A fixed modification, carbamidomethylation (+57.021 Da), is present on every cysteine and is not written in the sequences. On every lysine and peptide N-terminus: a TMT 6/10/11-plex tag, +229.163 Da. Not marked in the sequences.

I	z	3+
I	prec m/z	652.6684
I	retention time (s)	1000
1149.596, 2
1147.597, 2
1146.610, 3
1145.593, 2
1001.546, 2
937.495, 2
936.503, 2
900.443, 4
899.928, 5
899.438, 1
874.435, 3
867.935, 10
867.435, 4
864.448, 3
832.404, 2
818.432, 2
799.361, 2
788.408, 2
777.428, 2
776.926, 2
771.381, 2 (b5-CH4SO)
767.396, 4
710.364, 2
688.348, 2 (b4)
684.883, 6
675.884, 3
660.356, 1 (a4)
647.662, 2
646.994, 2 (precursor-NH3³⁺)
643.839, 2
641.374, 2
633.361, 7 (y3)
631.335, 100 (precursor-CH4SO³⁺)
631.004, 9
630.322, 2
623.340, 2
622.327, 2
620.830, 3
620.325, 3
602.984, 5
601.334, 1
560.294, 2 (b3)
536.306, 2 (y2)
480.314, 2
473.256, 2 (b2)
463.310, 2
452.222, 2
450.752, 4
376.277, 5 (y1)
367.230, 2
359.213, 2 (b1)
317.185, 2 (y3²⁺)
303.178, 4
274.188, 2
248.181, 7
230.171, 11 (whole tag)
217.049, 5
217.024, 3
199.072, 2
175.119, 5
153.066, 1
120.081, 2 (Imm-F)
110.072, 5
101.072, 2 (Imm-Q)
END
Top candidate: ENSQM[Oxidation]FQGRPCK (90%)
Monoisotopic mass: 1954.9759 Da
Share of listed intensity explained: 49%
Bonds covered: 7 of 11
From protein: Carboxypeptidase D (Cpd, Q9JHW1)
Location: 710-721
Taxon: Rattus norvegicus
Stretches of unproven order: M5-R9

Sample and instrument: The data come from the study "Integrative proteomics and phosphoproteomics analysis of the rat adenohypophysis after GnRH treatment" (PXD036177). The specimen is from Rattus norvegicus. Experimental condition: material: adenohypophysis; multiplexed conditions: negative control and GnRH (gonadorelin) treated. Digestion of the proteins employed trypsin. Run on Q Exactive HF, fragmented with HCD.